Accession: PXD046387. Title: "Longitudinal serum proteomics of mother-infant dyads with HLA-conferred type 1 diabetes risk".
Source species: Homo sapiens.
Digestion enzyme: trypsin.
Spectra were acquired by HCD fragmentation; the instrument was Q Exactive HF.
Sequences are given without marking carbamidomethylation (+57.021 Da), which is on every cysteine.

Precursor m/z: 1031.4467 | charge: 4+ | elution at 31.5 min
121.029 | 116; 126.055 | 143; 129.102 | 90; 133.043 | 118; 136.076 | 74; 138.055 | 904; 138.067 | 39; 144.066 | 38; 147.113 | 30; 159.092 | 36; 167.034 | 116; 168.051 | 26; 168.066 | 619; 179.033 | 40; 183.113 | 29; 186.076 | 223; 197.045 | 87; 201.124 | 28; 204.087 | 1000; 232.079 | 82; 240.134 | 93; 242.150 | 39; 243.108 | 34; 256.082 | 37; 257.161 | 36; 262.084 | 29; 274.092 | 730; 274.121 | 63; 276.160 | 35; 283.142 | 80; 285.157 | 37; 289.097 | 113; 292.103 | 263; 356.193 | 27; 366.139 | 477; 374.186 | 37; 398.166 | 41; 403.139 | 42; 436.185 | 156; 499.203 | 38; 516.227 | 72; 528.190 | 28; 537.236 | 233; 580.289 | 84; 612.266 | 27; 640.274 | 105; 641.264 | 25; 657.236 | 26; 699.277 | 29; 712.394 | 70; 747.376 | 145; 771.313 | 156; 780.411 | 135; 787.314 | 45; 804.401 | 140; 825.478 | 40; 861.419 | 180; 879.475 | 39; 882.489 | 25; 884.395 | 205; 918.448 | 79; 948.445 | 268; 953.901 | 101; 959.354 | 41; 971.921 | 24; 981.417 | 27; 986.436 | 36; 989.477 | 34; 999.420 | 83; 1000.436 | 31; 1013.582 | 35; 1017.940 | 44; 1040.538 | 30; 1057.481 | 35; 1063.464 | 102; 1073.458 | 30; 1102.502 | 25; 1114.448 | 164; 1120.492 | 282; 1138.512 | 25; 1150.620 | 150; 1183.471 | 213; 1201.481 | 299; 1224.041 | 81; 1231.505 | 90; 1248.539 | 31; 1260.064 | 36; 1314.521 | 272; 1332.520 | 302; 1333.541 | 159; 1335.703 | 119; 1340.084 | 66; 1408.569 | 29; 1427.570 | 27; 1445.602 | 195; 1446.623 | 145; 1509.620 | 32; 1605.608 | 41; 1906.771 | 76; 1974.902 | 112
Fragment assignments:
147.113  y1
276.160  y2
436.185  y3
537.236  y4
747.376  y6
374.186  y6++
804.401  y7
861.419  y8
948.445  y9
1063.464  y10
1120.492  y11
1248.539  y12
1408.569  y13
1509.620  y14
1906.771  y18
953.901  y18++
1017.940  y19++
1138.512  y21++
1224.041  y23++
640.274  b5
771.313  b6
884.395  b7
999.420  b8
1114.448  b9
1201.481  b10
1332.520  b11
1445.602  b12
1605.608  b13
129.102  y1-H2O
1102.502  y11-H2O
1231.505  y12-NH3
1073.458  y20-NH3++
981.417  b8-H2O
1183.471  b10-H2O
1314.521  b11-H2O
1427.570  b12-H2O
971.921  b17-H2O++
243.108  int AGN
285.157  int GNL
289.097  int CAG
356.193  int NLQ
398.166  int PGQD
403.139  int CAGN
133.043  Imm-C(cam)
136.076  Imm-Y
Leading candidate: [Gln->pyro-Glu]-QLYDHMIDDSMICAGNLQKPGQDTCQGDSGGPLTCEK
Estimated confidence: 99%
Alternatives: none
Modified residues: cyclisation to pyroglutamate on the N-terminus | Formula: C168H264N48O63S5 | Monoisotopic mass: 4121.7533 Da | Matched intensity: 40% | Species: Homo sapiens